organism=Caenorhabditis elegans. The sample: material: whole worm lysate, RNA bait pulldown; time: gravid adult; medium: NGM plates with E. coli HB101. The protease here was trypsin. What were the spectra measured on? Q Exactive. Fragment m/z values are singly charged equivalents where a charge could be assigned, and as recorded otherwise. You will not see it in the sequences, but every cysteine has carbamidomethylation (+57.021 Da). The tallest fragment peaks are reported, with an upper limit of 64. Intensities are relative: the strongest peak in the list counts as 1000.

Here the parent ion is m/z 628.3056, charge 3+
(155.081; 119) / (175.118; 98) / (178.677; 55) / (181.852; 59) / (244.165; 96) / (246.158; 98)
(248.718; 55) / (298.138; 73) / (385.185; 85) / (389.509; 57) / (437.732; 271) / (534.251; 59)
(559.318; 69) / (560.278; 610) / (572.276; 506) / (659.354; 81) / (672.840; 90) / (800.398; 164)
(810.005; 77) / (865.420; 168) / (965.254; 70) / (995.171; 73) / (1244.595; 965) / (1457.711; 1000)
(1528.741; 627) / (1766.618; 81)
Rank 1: GPEAANVTGPDGENVRGSR
Estimated probability: 0.90
Modifications: none | Monoisotopic mass: 1881.8929 Da | Error: +1.1 ppm | Share of listed intensity explained: 67% | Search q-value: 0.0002 | Organism: Caenorhabditis elegans | Measured neutral mass: 1881.895 Da | Order not fixed by the main ion series: G1-P2, N6-V7, G9-D11, G12-S18
Annotation:
  1457.711 y14
  1244.595 y12
  1528.741 y15
  572.276 y11^2
  437.732 y8^2
  800.398 y16^2
  155.081 b2
  175.118 y1
  298.138 internal PEA